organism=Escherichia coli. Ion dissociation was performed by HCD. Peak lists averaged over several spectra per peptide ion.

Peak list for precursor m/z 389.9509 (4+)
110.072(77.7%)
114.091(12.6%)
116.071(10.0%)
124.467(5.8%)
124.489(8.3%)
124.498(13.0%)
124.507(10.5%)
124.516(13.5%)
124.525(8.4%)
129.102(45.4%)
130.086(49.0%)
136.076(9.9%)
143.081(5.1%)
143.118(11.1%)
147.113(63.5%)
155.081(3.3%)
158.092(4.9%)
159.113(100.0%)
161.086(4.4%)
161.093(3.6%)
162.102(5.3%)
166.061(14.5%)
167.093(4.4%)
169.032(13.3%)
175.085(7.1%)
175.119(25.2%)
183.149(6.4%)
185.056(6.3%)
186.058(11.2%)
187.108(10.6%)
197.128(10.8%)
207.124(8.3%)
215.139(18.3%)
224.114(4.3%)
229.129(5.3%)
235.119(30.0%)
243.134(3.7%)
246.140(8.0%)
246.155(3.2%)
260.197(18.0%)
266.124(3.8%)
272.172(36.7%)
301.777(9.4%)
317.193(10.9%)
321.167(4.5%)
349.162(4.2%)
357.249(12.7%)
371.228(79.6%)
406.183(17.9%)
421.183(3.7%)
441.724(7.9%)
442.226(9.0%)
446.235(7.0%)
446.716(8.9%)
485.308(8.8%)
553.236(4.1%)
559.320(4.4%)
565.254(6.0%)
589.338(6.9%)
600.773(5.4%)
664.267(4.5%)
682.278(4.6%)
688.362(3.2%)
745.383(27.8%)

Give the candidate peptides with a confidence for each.
PGGHGIETGEHGAPLK (near certain, 99%)

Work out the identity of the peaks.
{"imm. H": 110.072, "y1-H2O": 129.102, "y1-NH3": 130.086, "y1": 147.113, "b2": 155.081, "b4 2+": 175.085, "y2": 260.197, "HGA internal": 266.124, "a4": 321.167, "b4": 349.162, "y3": 357.249, "b5": 406.183, "y9-H2O 2+": 446.235, "y5": 485.308, "b12 2+": 565.254, "b13 2+": 600.773}

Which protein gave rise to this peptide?
Tryptophan synthase beta chain (trpB, P0A879), residues 257 to 272.